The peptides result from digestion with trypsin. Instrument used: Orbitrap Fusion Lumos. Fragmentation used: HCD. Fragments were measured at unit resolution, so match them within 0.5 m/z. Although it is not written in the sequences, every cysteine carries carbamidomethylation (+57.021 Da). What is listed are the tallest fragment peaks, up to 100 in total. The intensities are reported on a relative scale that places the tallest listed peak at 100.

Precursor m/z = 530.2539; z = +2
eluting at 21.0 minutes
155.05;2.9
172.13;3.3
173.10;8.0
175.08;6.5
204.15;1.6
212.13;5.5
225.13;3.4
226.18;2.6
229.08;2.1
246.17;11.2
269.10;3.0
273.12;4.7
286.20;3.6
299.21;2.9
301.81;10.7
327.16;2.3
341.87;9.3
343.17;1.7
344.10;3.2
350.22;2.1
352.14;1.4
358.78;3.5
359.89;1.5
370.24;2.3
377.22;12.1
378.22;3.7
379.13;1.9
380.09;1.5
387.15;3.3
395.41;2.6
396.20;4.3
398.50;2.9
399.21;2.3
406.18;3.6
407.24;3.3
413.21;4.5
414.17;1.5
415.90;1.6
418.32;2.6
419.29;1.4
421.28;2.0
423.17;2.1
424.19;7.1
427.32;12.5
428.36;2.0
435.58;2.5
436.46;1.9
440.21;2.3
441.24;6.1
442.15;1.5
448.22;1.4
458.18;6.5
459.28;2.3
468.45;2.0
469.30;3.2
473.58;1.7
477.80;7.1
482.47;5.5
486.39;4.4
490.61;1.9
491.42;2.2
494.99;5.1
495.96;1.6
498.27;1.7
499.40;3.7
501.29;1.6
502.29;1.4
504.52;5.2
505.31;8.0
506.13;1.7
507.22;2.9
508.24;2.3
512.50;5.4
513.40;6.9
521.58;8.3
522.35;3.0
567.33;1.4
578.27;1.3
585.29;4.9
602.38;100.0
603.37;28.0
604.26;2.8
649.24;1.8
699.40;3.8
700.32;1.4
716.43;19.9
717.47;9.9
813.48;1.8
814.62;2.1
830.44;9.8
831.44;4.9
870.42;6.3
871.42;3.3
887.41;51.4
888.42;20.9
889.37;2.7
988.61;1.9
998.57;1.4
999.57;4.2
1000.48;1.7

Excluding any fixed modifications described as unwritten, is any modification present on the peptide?
No, nothing to report.

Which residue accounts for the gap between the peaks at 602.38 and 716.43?
The step is 114.05; asparagine (N) has residue mass 114.04 and matches it.

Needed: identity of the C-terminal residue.
It is arginine (R).

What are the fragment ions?
175.08 y1 | 246.17 y2 | 377.22 y3 | 505.31 y4 | 602.38 y5 | 301.81 y5 2+ | 716.43 y6 | 830.44 y7 | 887.41 y8 | 173.10 b2 | 344.10 b4 | 458.18 b5 | 585.29 y5-NH3 | 699.40 y6-NH3 | 870.42 y8-NH3 | 155.05 b2-H2O | 212.13 b3-H2O | 327.16 b4-NH3 | 440.21 b5-H2O | 441.24 b5-NH3 | 521.58 precursor-H2O 2+ | 378.22 y3 iso1 | 442.15 b5-NH3 iso1 | 459.28 b5 iso1 | 506.13 y4 iso1 | 603.37 y5 iso1 | 700.32 y6-NH3 iso1 | 717.47 y6 iso1 | 831.44 y7 iso1 | 871.42 y8-NH3 iso1 | 888.42 y8 iso1

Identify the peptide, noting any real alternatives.
ATGNNPQMAR (prob. 0.99)

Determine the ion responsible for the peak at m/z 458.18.
mz=458.18; ion=b5; description=the first 5 residues (ATGNN), charge 1+

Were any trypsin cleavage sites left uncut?
No missed cleavages.

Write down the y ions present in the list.
y1, y2, y3, y4, y5, y6, y7 and y8.